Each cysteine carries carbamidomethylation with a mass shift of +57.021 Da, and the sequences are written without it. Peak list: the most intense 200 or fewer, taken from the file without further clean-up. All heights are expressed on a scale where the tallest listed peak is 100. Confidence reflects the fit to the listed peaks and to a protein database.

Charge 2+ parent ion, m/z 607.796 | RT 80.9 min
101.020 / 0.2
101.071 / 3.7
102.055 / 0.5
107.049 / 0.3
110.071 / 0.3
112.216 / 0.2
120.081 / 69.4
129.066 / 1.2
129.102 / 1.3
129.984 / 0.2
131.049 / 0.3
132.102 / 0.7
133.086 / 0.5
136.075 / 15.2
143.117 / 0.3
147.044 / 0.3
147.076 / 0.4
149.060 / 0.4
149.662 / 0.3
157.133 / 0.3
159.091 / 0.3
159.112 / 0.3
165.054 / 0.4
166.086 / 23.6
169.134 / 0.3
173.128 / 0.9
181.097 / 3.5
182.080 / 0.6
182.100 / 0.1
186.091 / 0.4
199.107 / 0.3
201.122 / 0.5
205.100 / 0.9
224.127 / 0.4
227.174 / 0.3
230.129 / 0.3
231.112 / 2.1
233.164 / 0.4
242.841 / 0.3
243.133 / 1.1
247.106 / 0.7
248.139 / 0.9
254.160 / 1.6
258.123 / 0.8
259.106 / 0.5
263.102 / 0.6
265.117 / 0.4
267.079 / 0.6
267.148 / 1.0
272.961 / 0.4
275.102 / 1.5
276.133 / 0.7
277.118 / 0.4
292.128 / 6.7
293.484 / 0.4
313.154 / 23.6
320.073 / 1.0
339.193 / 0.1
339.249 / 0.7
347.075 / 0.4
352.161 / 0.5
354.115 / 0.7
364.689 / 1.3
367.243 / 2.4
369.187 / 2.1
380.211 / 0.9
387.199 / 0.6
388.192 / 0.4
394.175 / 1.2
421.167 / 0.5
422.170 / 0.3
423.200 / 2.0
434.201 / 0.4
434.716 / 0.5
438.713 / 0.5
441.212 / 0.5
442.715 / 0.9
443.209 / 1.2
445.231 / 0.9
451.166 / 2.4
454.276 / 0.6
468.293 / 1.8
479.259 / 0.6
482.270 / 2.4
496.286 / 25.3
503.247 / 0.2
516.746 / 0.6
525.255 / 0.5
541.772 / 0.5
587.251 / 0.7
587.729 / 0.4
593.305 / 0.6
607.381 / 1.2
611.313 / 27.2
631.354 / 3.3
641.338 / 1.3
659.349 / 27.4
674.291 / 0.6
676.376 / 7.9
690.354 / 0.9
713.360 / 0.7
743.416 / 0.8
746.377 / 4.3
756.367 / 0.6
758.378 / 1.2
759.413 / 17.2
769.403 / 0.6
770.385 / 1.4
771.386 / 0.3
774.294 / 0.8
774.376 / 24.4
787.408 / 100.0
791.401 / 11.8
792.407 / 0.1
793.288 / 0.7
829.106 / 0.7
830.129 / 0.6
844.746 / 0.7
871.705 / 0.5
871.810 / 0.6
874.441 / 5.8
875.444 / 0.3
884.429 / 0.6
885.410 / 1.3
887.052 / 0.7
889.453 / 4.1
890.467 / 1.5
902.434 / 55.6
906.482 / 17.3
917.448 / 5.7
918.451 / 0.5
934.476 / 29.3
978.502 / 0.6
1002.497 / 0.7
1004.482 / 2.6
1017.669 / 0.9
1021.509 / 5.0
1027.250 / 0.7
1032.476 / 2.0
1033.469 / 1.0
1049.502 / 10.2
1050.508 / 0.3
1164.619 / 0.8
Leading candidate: DPRIEYQFF
Estimated confidence: 99%
Backbone bonds with an ion: 7 of 8; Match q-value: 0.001; Precursor neutral mass: 1213.577 Da
Matched peaks:
101.071 Imm-Q
102.055 Imm-E
120.081 Imm-F
136.075 Imm-Y
166.086 y1
243.133 int. IE
248.139 int. QF-CO
254.160 int. PR
276.133 int. QF
292.128 int. YQ
313.154 y2
352.161 b3-NH3
367.243 int. PRI
369.187 b3
421.167 int. EYQ
423.200 y3-H2O
441.212 y3
442.715 b7-H2O^2
443.209 b7-NH3^2
454.276 a4
482.270 b4
496.286 int. PRIE
516.746 b8-NH3^2
525.255 b8^2
541.772 y8-NH3^2
587.251 y4-NH3
593.305 b5-H2O
611.313 b5
659.349 int. PRIEY
746.377 a6
756.367 b6-H2O
774.376 b6
787.408 int. PRIEYQ
874.441 a7
875.444 a7 13C
884.429 b7-H2O
885.410 b7-NH3
902.434 b7
1002.497 y7
1021.509 a8
1032.476 b8-NH3
1049.502 b8
1050.508 b8 13C

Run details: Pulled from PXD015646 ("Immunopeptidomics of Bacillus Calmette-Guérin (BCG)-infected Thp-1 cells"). Sample details: organism: Homo sapiens infected with Mycobacterium bovis BCG; strain: THP-1; material: macrophage-like cells (PMA-differentiated); treatment: infection with BCG-GFP; extract: HLA class I-bound peptides (W6/32 immunoprecipitation); fraction: pooled even HPLC fractions. Prep note: protease digestion skipped. Source instrument: Orbitrap Fusion Lumos.